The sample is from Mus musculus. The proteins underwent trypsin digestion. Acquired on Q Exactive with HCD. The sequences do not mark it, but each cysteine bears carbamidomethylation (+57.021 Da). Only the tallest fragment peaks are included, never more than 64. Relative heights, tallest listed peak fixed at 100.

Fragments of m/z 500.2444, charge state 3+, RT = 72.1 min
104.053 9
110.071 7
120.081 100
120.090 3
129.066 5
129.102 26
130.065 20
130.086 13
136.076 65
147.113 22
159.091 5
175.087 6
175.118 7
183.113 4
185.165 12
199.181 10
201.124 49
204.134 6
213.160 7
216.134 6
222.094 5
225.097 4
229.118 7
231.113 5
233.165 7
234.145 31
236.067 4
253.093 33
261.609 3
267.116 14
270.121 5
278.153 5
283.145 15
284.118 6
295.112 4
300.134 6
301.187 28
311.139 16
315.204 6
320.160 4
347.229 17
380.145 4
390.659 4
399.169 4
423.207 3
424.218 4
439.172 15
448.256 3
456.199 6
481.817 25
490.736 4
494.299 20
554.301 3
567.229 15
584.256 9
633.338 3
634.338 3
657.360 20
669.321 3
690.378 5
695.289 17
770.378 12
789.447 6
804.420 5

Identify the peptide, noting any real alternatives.
DHWQQFYFLSK
Assignment confidence: 99%

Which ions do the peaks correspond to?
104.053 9 unknown
110.071 7 immonium H
120.081 100 immonium F
120.090 3 unknown
129.066 5 unknown
129.102 26 y1-H2O
130.065 20 unknown
130.086 13 y1-NH3
136.076 65 immonium Y
147.113 22 y1
159.091 5 immonium W
175.087 6 unknown
175.118 7 unknown
183.113 4 internal LS-H2O
185.165 12 unknown
199.181 10 unknown
201.124 49 internal LS
204.134 6 unknown
213.160 7 unknown
216.134 6 y2-H2O
222.094 5 unknown
225.097 4 a2
229.118 7 unknown
231.113 5 unknown
233.165 7 unknown
234.145 31 y2
236.067 4 unknown
253.093 33 b2
261.609 3 unknown
267.116 14 unknown
270.121 5 unknown
278.153 5 unknown
283.145 15 internal FY-CO
284.118 6 b4++
295.112 4 unknown
300.134 6 unknown
301.187 28 unknown
311.139 16 internal FY
315.204 6 unknown
320.160 4 unknown
347.229 17 y3
380.145 4 unknown
390.659 4 unknown
399.169 4 unknown
423.207 3 unknown
424.218 4 unknown
439.172 15 b3
448.256 3 unknown
456.199 6 unknown
481.817 25 unknown
490.736 4 unknown
494.299 20 y4
554.301 3 unknown
567.229 15 b4
584.256 9 unknown
633.338 3 unknown
634.338 3 unknown
657.360 20 y5
669.321 3 unknown
690.378 5 unknown
695.289 17 b5
770.378 12 unknown
789.447 6 unknown
804.420 5 y6

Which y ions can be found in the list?
y1, y2, y3, y4, y5 and y6.